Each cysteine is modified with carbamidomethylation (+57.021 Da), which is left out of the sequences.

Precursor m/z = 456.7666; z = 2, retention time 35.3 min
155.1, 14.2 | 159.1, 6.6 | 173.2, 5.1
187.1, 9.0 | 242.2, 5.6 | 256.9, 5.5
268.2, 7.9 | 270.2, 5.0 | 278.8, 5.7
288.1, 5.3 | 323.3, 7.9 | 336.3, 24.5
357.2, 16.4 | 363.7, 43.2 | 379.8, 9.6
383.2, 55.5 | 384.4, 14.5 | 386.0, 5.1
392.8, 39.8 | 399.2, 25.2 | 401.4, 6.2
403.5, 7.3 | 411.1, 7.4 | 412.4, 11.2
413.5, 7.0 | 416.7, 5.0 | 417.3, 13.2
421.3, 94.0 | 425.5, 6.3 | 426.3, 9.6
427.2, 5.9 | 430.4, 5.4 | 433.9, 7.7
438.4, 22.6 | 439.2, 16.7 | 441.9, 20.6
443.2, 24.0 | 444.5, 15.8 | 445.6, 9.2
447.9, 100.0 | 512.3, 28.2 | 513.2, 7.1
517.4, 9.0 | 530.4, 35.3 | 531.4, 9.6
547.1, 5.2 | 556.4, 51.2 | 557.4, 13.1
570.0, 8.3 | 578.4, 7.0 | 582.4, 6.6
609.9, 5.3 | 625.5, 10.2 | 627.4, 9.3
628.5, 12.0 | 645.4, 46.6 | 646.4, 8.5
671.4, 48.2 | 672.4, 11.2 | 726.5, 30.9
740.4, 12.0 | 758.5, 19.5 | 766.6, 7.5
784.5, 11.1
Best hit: [Delta:H(2)C(2)]-AGIDINRK
Certainty: 60%
Not ruled out: none in contention
Fragment annotation: b2 = 155.1, b3 = 268.2, y5 2+ = 323.3, y6 2+ = 379.8, b4 = 383.2, b4 iso1 = 384.4, y3 = 417.3, p-H2O 2+ = 447.9, y4 = 530.4, y4 iso1 = 531.4, a6 = 582.4, y5-H2O = 627.4, y5 = 645.4, y5 iso1 = 646.4, y6-H2O = 740.4, y6 = 758.5, b7 = 766.6

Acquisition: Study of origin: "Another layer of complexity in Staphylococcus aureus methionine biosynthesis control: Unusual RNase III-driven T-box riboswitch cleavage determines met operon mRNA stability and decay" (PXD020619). The sample was obtained from Staphylococcus aureus subsp. aureus str. Newman. The proteins were cleaved with trypsin. Fragmented by CID. Fragments were measured at unit resolution, so match them within 0.5 m/z.